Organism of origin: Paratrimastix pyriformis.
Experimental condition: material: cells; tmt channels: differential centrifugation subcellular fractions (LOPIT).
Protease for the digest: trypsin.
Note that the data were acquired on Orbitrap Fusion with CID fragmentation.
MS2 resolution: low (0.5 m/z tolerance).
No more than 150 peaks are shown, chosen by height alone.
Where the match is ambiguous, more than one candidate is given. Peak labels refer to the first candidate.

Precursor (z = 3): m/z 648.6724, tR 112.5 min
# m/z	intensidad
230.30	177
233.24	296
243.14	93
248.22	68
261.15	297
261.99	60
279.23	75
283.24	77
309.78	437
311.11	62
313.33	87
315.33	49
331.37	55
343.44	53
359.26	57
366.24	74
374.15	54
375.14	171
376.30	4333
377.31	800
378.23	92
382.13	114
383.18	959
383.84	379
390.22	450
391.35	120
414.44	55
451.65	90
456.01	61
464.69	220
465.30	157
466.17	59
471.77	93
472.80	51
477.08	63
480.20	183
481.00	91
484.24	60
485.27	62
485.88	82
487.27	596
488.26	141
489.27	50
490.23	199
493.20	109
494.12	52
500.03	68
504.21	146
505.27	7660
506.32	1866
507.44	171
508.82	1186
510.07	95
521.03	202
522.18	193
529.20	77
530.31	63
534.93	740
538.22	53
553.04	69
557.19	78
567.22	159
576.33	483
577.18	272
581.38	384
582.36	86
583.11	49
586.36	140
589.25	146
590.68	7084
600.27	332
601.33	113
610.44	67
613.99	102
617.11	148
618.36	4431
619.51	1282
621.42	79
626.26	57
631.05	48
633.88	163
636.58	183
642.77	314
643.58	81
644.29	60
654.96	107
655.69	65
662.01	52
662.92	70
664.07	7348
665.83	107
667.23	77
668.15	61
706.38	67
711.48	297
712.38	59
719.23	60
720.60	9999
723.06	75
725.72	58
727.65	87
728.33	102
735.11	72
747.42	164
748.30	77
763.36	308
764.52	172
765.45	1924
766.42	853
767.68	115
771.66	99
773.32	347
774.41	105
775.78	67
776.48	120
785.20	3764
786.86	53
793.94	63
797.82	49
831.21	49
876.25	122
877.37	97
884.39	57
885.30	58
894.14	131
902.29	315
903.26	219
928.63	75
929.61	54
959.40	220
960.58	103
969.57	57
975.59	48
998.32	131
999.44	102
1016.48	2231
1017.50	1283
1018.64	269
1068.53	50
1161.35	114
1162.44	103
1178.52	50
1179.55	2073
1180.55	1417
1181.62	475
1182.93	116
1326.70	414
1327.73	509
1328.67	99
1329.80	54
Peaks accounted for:
y1 +K[+229.1629] 376.30
y2 +E 505.27
y3 +L 618.36
y3++ 309.78
y4 +F 765.45
y4++ 383.18
y5++ +Y 464.69
b5 773.32
b6 +E 902.29
b7 +G 959.40
b8 +G 1016.48
b8++ 508.82
b9 +Y 1179.55
b9++ 590.68
b10 +F 1326.70
b10++ 664.07
b11++ +L 720.60
b12++ +E 785.20
y2-H2O 487.27
b9-H2O++ 581.38
b11-H2O++ 711.48
y1 isotope 377.31
y2-H2O isotope 488.26
y2 isotope 506.32
y3 isotope 619.51
y4 isotope 766.42
b5 isotope 774.41
b6 isotope 903.26
b7 isotope 960.58
b8 isotope 1017.50
b9 isotope 1180.55
Candidate: [+229.1629]-LADDEEGGYFLEK[+229.1629], confident, 99%
Mods: a TMT 6/10/11-plex tag on the N-terminus and a TMT 6/10/11-plex tag on K13; Formula: C82[13C]8H136N16[15N]2O29; Calculated mass: 1942.9930 Da; Mass error: +1.2 ppm; Matched intensity: 81%; Backbone bonds with an ion: 8 of 12; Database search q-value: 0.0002; Source protein: Narbonolide/10-deoxymethynolide synthase PikA1 (PAPYR_8948, A0ABQ8U9J5); Position in protein: 7084-7096; Organism: Paratrimastix pyriformis; Measured neutral mass: 1942.995 Da; Order not fixed by the main ion series: L1-E5